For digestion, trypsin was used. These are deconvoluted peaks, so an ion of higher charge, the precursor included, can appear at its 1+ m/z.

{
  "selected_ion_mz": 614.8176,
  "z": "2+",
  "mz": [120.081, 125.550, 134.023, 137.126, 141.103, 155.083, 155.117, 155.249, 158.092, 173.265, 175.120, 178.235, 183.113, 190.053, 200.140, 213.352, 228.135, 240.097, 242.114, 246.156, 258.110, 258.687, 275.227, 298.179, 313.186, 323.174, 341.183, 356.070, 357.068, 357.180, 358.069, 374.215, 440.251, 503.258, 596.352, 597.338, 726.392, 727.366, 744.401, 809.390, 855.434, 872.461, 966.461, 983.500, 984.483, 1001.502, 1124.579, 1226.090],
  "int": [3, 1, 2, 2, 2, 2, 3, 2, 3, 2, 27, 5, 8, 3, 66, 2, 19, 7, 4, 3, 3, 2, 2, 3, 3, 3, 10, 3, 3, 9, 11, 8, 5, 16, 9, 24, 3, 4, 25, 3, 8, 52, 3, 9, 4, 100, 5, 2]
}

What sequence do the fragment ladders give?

A precursor at m/z 614.8176 with charge 2+ means a neutral mass of 1227.621 Da.

From the C-terminus, the y series, with water plus one proton (19.018) as its origin:
y1 175.120: +156.102 = R
y2 246.156: +71.036 = A
y3 374.215: +128.059 = Q
y4 503.258: +129.043 = E
y6 744.401: +241.143 = a gap that fits L/I + Q (order open)
y7 872.461: +128.060 = Q
y8 1001.502: +129.041 = E
Delta (MH+ - last y): 227.13 = a gap that fits A + R, or L/I + N, or Q + V (order open)

Starting from a proton (1.007), the b series reads from the N-terminus:
b2 228.135: +227.128 = a gap that fits A + R, or L/I + N, or Q + V (order open)
b3 357.180: +129.045 = E

From these steps alone: [227.128]EQ[241.143]EQAR.

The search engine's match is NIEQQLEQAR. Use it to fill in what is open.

227.128 = NI (calculated 227.127)
241.143 = QL (calculated 241.143)
Whole peptide: calculated 1227.621 Da, measured 1227.621.

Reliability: 0.99
Identified fragments: 175.12 = y1; 246.16 = y2; 374.22 = y3; 503.26 = y4; 744.40 = y6; 872.46 = y7; 1001.50 = y8; 228.14 = b2; 357.18 = b3; 158.09 = y1-17; 727.37 = y6-17; 983.50 = y8-18; 984.48 = y8-17; 966.46 = b8-17; 200.14 = a2; 240.10 = int. EQ-18; 258.11 = int. EQ